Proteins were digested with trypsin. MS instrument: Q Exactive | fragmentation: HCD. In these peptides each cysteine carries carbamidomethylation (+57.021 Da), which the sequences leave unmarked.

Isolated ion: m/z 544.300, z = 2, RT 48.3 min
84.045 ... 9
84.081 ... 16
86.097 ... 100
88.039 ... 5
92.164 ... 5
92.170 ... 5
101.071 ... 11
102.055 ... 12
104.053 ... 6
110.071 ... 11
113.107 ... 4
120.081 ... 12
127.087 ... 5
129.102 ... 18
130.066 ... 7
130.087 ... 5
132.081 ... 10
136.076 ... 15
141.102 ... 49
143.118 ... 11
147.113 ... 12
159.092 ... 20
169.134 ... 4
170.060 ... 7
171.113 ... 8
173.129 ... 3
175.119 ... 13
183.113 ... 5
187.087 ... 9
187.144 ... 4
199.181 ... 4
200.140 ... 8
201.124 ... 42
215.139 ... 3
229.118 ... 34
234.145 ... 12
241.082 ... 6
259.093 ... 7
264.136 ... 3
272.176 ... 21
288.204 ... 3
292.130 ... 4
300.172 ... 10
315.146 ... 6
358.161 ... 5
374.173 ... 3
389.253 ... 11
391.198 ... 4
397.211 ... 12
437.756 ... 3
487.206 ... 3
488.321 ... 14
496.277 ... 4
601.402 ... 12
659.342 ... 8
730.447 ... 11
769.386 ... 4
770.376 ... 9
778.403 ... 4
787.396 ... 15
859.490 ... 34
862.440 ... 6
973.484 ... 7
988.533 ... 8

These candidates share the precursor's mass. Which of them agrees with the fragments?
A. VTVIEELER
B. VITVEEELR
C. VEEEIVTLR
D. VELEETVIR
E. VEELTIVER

Pick C, VEEEIVTLR. Looking at matched b and y ions, we get 3 for A, 3 for B, 11 for C, 6 for D and 6 for E.

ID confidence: 0.90
Ion assignments: 84.045 = imm E-H2O; 86.097 = imm L/I; 102.055 = imm E; 175.119 = y1; 201.124 = a2; 229.118 = b2; 288.204 = y2; 358.161 = b3; 389.253 = y3; 487.206 = b4; 488.321 = y4; 601.402 = y5; 730.447 = y6; 859.490 = y7; 988.533 = y8